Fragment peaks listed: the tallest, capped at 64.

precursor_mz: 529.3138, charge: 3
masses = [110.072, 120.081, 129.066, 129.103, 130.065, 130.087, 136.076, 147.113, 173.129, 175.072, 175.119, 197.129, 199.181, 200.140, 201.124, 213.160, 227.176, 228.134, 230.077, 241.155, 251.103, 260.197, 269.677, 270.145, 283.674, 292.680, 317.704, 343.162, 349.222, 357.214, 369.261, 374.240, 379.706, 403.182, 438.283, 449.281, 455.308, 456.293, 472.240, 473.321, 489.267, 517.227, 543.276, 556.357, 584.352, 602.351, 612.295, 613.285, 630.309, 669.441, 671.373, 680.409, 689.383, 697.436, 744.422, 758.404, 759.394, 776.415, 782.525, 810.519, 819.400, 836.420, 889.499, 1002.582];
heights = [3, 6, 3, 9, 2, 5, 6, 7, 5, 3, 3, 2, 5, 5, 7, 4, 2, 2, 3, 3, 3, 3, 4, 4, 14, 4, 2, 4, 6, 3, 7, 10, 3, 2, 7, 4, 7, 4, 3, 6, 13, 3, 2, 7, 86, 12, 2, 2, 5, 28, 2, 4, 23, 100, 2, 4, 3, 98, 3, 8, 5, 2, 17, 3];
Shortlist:
1. RIVSQLISSLDNLK [0.99]
Matched intensity: 88%
Bonds covered: 11 of 13
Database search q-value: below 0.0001
Taxon: Drosophila melanogaster
Neutral mass: 1584.920 Da
Order taken from the database: R1-V3
Ions assigned:
- y1-H2O, 129.103
- y1-NH3, 130.087
- y1, 147.113
- int IS-CO, 173.129
- int SS, 175.072
- int LI-CO, 199.181
- int NL-CO, 200.140
- int IS, 201.124
- int IV, 213.160
- int LI, 227.176
- int NL, 228.134
- int DN, 230.077
- y2, 260.197
- b5-H2O^2+, 283.674
- b5^2+, 292.680
- int LDN, 343.162
- b6^2+, 349.222
- y3-NH3, 357.214
- b3, 369.261
- y3, 374.240
- y7-H2O^2+, 379.706
- int SSLD, 403.182
- b4-H2O, 438.283
- b8^2+, 449.281
- b4, 456.293
- y4-NH3, 472.240
- y4, 489.267
- a5, 556.357
- b5, 584.352
- y5, 602.351
- a6, 669.441
- y6-H2O, 671.373
- b6-NH3, 680.409
- y6, 689.383
- b6, 697.436
- y7-H2O, 758.404
- y7-NH3, 759.394
- y7, 776.415
- a7, 782.525
- b7, 810.519
- y8, 889.499
- y9, 1002.582

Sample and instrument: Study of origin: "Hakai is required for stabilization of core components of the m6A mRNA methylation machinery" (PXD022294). The analysed material came from Drosophila melanogaster. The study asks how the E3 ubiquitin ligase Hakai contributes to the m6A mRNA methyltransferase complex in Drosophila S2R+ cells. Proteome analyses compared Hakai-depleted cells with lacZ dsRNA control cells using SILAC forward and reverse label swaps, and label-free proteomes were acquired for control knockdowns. Experimental condition: strain: S2R+; material: cells; genotype: control knockdown (lacZ dsRNA). Proteolysis was carried out with trypsin. Measured on Q Exactive Plus (HCD).